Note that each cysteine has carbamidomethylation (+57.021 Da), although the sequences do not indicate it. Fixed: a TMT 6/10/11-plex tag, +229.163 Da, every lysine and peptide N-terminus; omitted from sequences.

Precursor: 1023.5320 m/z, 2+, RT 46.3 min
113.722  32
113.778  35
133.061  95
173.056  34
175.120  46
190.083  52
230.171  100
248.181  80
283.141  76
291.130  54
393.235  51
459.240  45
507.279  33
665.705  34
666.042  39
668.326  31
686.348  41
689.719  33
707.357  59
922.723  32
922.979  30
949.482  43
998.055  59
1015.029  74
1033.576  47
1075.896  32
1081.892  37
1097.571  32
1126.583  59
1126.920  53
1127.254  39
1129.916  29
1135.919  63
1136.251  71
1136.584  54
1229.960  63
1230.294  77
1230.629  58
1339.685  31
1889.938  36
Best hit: YNAELESGNQFLLYR
Posterior probability: 90%
Runners-up: none
PTMs: only the fixed ones
Chemical formula: C90[13C]4H141N22[15N]O28
Calculated monoisotopic mass: 2045.0421 Da
Matched intensity: 24%
Cleavages seen: 5 of 14
Observed mass: 2045.049 Da
Peaks accounted for: {"175.120": "y1", "230.171": "tag ion", "393.235": "b1", "507.279": "b2", "707.357": "b4", "949.482": "b6", "1015.029": "precursor-17^2+", "1097.571": "y9", "1339.685": "y11"}

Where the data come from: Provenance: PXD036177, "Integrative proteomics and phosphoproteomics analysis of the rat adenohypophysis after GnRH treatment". Species: Rattus norvegicus. The study asks how gonadotropin-releasing hormone (GnRH) stimulation changes protein abundance and protein phosphorylation in the rat adenohypophysis, in relation to FSH synthesis and secretion. Male rats received a GnRH analog (gonadorelin) or served as negative controls, three pooled replicates per group. Samples were TMT-labelled, combined, fractionated by high-pH HPLC and analysed for the proteome and an IMAC-enriched phosphoproteome. Recorded for this sample: material: adenohypophysis; multiplexed conditions: negative control and GnRH (gonadorelin) treated. Peptides were generated by digestion with trypsin. For these measurements the instrument was Q Exactive HF and fragmentation was done by HCD.